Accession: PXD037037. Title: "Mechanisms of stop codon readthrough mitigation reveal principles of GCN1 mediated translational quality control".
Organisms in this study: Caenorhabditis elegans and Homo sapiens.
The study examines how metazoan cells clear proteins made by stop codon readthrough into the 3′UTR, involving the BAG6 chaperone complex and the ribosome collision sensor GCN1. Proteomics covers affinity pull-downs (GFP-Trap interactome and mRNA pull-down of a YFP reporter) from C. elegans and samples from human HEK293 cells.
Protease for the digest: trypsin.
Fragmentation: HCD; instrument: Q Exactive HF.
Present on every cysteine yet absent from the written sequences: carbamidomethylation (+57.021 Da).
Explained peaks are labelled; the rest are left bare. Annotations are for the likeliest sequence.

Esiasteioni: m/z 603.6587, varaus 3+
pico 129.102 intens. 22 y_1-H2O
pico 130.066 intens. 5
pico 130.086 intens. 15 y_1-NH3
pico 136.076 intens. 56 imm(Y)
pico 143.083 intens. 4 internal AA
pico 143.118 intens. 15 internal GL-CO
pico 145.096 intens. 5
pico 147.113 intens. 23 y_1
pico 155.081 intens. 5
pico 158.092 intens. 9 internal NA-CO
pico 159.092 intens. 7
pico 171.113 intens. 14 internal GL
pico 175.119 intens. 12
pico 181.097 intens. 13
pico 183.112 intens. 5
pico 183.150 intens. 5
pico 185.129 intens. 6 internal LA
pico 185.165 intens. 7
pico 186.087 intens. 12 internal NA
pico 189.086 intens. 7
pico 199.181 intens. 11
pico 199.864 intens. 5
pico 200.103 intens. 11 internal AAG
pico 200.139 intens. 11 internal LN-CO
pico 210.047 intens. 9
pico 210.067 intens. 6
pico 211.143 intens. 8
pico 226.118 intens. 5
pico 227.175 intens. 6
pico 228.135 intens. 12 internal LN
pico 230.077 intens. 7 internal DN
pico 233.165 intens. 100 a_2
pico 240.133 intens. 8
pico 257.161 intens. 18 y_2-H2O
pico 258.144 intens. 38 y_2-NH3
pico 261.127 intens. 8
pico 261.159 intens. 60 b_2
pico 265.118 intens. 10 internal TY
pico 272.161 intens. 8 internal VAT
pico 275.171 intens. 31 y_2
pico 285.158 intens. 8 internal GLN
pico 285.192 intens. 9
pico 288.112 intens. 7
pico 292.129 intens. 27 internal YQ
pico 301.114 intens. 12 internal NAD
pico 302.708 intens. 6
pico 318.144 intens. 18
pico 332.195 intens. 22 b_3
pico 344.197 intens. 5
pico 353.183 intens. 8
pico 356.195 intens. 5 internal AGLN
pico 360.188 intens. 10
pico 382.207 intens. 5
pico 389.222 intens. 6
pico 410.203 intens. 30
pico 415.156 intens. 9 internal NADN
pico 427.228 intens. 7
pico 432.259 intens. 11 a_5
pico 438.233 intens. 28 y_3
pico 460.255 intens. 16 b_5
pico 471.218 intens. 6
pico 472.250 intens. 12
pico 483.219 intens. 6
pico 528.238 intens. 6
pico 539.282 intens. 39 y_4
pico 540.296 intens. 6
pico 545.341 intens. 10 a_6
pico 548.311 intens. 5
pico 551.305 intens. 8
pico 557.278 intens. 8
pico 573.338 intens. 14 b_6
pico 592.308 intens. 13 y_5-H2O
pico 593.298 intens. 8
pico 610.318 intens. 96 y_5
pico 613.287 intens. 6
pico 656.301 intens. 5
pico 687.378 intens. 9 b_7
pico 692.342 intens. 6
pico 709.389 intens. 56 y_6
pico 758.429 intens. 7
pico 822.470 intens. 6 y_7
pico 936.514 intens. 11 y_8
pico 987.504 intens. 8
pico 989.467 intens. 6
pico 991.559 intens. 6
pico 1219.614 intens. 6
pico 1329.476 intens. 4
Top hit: FLAAGLNADNLVATYQK
Assignment confidence: near certain
Other possibilities: none
PTMs: none
Calculated mass: 1807.9468 Da
Error: +4.1 ppm
Backbone bonds with an ion: 13 of 16
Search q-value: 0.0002
From protein: Large ribosomal subunit protein uL18 (rpl-5, P49405)
Protein's organism: Caenorhabditis elegans
Order taken from the database: F1-L2, A4-G5, A8-D9